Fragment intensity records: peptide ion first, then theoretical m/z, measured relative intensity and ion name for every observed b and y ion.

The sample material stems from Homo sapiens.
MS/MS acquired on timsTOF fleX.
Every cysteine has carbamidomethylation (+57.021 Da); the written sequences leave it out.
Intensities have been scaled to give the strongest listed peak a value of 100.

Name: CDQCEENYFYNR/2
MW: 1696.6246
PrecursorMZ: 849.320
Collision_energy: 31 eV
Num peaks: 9
289.16 100 y2
404.12 53 b3
564.15 72 b4
599.29 46 y4
762.36 39 y5
822.24 12 b6
876.40 54 y6
936.28 52 b7
1099.35 64 b8

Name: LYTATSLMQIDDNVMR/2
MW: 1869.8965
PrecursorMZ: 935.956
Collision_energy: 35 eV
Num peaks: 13
449.24 65 b4
519.27 19 y4
550.29 59 b5
637.32 38 b6
749.32 86 y6
750.40 47 b7
862.41 100 y7
990.47 48 y8
1009.50 51 b9
1121.51 22 y9
1122.59 64 b10
1237.61 49 b11
1321.62 37 y11

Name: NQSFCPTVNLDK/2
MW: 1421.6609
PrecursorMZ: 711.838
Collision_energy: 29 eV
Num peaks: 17
243.11 52 b2
262.14 7 y2
330.14 77 b3
375.22 67 y3
477.21 91 b4
489.27 79 y4
588.34 44 y5
637.24 100 b5
689.38 54 y6
734.29 19 b6
786.44 40 y7
934.41 15 b8
946.47 56 y8
1048.45 36 b9
1093.53 50 y9
1180.57 35 y10
1276.56 33 b11

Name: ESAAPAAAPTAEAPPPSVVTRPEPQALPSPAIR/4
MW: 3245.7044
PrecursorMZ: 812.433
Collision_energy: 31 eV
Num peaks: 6
669.32 64 b8
1006.57 74 y19^2+
1055.09 75 y20^2+
1090.61 25 y21^2+
1138.54 48 b13
1190.65 100 y23^2+

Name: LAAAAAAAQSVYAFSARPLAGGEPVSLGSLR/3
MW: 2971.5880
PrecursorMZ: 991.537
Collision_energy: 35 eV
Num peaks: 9
327.20 59 b4
611.35 57 b8
632.37 43 y6
739.41 8 b9
810.93 100 b17^2+
828.49 7 y8
907.50 56 y18^2+
943.02 45 y19^2+
1252.67 54 y25^2+

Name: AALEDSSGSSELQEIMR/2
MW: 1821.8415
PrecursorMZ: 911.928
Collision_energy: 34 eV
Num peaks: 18
306.16 100 y2
500.24 33 b5
548.29 23 y4
587.27 74 b6
674.30 50 b7
676.34 35 y5
731.32 40 b8
789.43 14 y6
818.35 31 b9
905.38 24 b10
918.47 39 y7
1005.50 65 y8
1092.54 22 y9
1149.56 20 y10
1236.59 31 y11
1275.57 13 b13
1323.62 19 y12
1517.70 13 b15

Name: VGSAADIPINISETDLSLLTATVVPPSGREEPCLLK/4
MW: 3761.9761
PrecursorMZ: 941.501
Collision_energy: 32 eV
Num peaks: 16
614.31 39 b7
691.86 100 y12^2+
711.37 36 b8
741.39 32 y13^2+
790.93 68 y14^2+
824.45 15 b9
841.45 50 y15^2+
876.97 46 y16^2+
927.49 34 y17^2+
938.49 5 b10
984.04 29 y18^2+
1040.58 39 y19^2+
1051.58 26 b11
1084.09 37 y20^2+
1140.64 35 y21^2+
1368.70 42 b14

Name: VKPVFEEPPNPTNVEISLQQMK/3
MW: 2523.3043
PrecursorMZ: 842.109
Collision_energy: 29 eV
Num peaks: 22
534.27 43 y4
647.35 42 y5
668.35 61 b12^2+
694.37 46 y12^2+
734.39 16 y6
774.91 100 b14^2+
799.91 54 y14^2+
829.45 44 b7
839.43 40 b15^2+
847.47 10 y7
848.44 40 y15^2+
895.97 37 b16^2+
939.49 19 b17^2+
976.51 35 y8
977.48 22 y17^2+
1060.06 81 b19^2+
1075.58 43 y9
1137.59 36 b10
1149.08 34 y20^2+
1189.61 19 b21^2+
1189.62 39 y10
1335.69 40 b12

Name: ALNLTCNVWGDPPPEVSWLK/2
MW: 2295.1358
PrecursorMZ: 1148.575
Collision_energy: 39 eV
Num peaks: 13
446.28 52 y3
513.30 83 b5
533.31 40 y4
632.38 50 y5
673.33 100 b6
787.38 10 b7
886.45 35 b8
955.52 10 y8
1052.58 43 y9
1072.52 50 b9
1167.60 17 y10
1224.63 63 y11
1244.57 57 b11

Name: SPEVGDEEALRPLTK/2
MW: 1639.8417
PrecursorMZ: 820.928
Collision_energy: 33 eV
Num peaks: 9
314.13 100 b3
458.30 13 y4
470.22 32 b5
614.40 28 y5
843.34 16 b8
914.37 33 b9
1056.60 38 y9
1183.56 22 b11
1228.65 24 y11

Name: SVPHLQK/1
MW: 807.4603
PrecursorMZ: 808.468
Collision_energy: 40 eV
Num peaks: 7
388.26 19 y3
421.22 15 b4
525.31 12 y4
534.30 38 b5
622.37 100 y5
662.36 25 b6
721.44 7 y6